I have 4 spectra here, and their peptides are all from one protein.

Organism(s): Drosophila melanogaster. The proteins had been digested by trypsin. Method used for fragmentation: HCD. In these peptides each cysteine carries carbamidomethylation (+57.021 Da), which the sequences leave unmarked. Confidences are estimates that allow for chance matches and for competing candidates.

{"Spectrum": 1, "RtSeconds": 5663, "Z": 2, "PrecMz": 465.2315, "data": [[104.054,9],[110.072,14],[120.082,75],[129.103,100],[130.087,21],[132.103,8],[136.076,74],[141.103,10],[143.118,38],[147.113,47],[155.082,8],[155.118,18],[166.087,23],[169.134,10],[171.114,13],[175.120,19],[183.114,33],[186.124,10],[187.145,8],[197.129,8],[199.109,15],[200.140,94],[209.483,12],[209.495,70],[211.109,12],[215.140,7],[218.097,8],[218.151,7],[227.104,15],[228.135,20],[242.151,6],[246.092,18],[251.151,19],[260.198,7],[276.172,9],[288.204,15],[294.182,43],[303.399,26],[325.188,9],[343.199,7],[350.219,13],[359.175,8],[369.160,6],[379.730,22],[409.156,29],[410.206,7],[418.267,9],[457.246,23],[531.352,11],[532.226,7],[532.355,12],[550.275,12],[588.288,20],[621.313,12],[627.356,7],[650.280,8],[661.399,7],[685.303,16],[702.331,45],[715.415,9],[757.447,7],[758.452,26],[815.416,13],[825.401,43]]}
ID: NLNMYFK (firm)
Ion assignments: 129.103 y1-H2O | 200.140 a2 | 120.082 immonium F | 136.076 immonium Y | 147.113 y1 | 702.331 y5 | 294.182 y2 | 409.156 internal-NMY | 457.246 y3 | 130.087 y1-NH3 | 588.288 y4 | 228.135 b2 | 685.303 y5-NH3 | 815.416 y6 | 211.109 b2-NH3 | 104.054 immonium M | 276.172 y2-H2O | 359.175 internal-LNM

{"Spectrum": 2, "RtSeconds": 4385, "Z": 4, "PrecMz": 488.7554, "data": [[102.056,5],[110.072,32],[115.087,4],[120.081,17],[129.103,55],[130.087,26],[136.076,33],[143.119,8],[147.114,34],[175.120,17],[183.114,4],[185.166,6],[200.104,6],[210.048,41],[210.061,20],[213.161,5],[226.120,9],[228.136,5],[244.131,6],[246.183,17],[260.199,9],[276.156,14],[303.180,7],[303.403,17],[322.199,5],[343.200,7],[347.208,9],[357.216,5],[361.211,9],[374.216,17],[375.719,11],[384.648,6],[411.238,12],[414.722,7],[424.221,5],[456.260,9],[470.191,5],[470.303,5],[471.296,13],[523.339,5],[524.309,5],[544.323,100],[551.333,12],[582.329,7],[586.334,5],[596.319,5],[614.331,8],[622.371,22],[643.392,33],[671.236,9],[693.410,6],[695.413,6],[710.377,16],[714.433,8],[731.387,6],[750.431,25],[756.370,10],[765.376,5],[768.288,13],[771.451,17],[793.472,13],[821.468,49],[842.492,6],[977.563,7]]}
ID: GRLEGTKDFTHGETYIK (firm)
Ion assignments: 129.103 y1-H2O | 147.114 y1 | 136.076 immonium Y | 110.072 immonium H | 130.087 y1-NH3 | 120.081 immonium F | 710.377 y6 | 756.370 b14-H2O++ | 260.199 y2 | 456.260 b4 | 614.331 b6 | 586.334 a6 | 596.319 b6-H2O | 102.056 immonium E | 424.221 y7++ | 765.376 b14++ | 524.309 y4
Probable co-eluting peptide: TRPPVAAGAVGLAQR (3+, m/z 488.62): 175.120 y1 | 303.180 y2 | 374.216 y3 | 544.323 y5 | 551.333 b5 | 622.371 b6 | 643.392 y6 | 693.410 b7 | 714.433 y7 | 750.431 b8 | 771.451 y8 | 821.468 b9 | 842.492 y9 | 977.563 b11

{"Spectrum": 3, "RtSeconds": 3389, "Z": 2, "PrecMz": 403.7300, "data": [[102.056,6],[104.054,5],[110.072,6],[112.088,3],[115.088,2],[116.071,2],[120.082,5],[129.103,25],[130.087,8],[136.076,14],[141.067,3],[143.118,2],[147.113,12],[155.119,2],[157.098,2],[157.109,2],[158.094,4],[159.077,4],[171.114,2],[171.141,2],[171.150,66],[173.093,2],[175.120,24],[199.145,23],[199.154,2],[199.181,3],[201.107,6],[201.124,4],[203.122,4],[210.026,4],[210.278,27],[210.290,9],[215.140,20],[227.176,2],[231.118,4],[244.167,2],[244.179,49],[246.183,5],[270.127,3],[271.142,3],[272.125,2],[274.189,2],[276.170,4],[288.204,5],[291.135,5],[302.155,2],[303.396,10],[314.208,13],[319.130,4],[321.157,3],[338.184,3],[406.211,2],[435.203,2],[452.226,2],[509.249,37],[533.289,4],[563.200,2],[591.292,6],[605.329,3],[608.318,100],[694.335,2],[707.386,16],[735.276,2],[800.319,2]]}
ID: VVVGNYR (firm)
Ion assignments: 608.318 y5 | 171.150 a2 | 509.249 y4 | 129.103 internal-VG-CO | 175.120 y1 | 199.145 b2 | 707.386 y6 | 136.076 immonium Y | 591.292 y5-NH3 | 158.094 y1-NH3 | 321.157 y2-NH3 | 112.088 immonium R-NH3 | 271.142 internal-VGN | 338.184 y2 | 157.098 internal-VG | 435.203 y3-NH3 | 157.109 y1-H2O | 452.226 y3

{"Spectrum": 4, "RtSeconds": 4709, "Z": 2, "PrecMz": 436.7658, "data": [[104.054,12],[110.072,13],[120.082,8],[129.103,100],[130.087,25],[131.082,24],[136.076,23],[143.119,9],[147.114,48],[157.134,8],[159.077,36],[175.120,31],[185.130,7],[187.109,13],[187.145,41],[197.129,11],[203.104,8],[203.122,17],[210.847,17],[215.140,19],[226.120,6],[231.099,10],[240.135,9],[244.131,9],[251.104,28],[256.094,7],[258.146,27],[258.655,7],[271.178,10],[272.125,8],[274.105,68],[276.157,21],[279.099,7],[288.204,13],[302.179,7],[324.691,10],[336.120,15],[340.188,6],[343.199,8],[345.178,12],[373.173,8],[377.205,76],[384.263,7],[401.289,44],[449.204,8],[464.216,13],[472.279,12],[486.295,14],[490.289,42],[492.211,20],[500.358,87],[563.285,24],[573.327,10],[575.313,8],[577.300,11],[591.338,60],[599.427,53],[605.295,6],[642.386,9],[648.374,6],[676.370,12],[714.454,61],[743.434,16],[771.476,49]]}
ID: TGDVVLIR (firm)
Ion assignments: 500.358 y4 | 274.105 b3 | 714.454 y6 | 599.427 y5 | 771.476 y7 | 401.289 y3 | 159.077 b2 | 175.120 y1 | 131.082 a2 | 288.204 y2 | 345.178 a4 | 271.178 y2-NH3 | 272.125 internal-GDV | 373.173 b4 | 256.094 b3-H2O | 384.263 y3-NH3

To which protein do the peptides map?
GEO07594p1 (mRpS17, Q9W199).

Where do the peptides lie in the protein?
NLNMYFK (33-39), TGDVVLIR (55-62), VVVGNYR (95-101), GRLEGTKDFTHGETYIK (127-143).

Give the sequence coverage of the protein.
39 of its 155 residues (25%).